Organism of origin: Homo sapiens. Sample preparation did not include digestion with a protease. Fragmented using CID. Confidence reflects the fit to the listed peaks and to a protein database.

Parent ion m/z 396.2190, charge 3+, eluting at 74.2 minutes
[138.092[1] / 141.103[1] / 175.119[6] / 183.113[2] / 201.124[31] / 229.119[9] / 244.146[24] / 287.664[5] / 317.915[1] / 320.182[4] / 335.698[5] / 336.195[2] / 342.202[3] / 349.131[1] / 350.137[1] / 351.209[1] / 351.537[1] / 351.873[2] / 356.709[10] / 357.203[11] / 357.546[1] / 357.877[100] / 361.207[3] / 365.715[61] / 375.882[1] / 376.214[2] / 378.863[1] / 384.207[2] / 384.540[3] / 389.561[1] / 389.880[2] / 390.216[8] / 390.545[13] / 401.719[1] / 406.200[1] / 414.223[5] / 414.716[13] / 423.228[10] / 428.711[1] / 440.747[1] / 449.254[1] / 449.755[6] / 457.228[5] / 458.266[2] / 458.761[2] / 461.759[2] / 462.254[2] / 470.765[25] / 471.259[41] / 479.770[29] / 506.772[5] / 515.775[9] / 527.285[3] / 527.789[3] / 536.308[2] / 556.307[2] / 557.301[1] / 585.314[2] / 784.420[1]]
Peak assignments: {"y1": 175.119, "y4²⁺": 287.664, "y5²⁺": 365.715, "y6²⁺": 423.228, "y7²⁺": 479.770, "y7³⁺": 320.182, "y8²⁺": 536.308, "y8³⁺": 357.877, "b2": 229.119, "b3": 342.202, "b4": 457.228, "b8²⁺": 506.772, "y4-H2O": 556.307, "y5-NH3²⁺": 357.203, "y6-H2O²⁺": 414.223, "y6-NH3²⁺": 414.716, "y7-H2O²⁺": 470.765, "y7-NH3²⁺": 471.259, "a2": 201.124, "prec-H2O³⁺": 390.216, "prec-NH3³⁺": 390.545}
Proposed peptide: DLIDRGWRR
Assignment confidence: 0.99
Other contenders: nothing close
Precursor mass error: -1.3 ppm; Bonds covered: 6 of 8; Species: Homo sapiens; Measured neutral mass: 1185.635 Da; Order taken from the database: G6-R8